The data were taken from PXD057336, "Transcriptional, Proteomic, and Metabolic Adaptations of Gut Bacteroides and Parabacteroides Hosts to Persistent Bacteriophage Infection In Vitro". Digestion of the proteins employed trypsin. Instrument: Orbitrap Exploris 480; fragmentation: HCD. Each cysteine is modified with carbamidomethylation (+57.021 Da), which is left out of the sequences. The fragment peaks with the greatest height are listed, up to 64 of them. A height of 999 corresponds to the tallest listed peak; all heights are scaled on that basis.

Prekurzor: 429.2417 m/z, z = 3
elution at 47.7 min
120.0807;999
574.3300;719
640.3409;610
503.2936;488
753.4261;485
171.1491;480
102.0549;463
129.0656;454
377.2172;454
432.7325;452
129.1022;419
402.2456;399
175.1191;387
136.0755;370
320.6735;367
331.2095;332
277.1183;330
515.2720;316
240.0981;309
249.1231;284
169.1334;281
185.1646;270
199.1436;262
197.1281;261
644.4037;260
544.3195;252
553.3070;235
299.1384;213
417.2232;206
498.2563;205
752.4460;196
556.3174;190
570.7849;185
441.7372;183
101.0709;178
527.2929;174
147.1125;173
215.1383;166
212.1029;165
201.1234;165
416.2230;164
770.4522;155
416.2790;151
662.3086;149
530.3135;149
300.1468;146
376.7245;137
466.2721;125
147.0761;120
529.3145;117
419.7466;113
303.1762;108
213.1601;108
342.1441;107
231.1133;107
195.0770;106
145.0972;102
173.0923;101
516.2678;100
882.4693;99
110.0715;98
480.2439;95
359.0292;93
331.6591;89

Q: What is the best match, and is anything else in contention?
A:
  VVESTPVATAGVR: near certain, 99%

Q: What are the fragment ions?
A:
- 102.0549: imm E
- 171.1491: a2
- 175.1191: y1
- 199.1436: b2
- 331.2095: y3
- 376.7245: y8-H2O²⁺
- 377.2172: y8-NH3²⁺
- 402.2456: y4
- 498.2563: b5-H2O
- 503.2936: y5
- 516.2678: b5
- 556.3174: y6-H2O
- 574.3300: y6
- 752.4460: y8-H2O
- 753.4261: y8-NH3
- 770.4522: y8

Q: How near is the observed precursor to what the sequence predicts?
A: Calculated m/z 429.2419 implies an error of -0.4 ppm.

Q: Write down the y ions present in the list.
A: y1, y3, y4, y5, y6 and y8.

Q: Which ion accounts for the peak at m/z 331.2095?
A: m/z: 331.2095 | Ion: y3 | Description: the last 3 residues (GVR), charge 1+

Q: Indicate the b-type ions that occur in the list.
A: b2 and b5.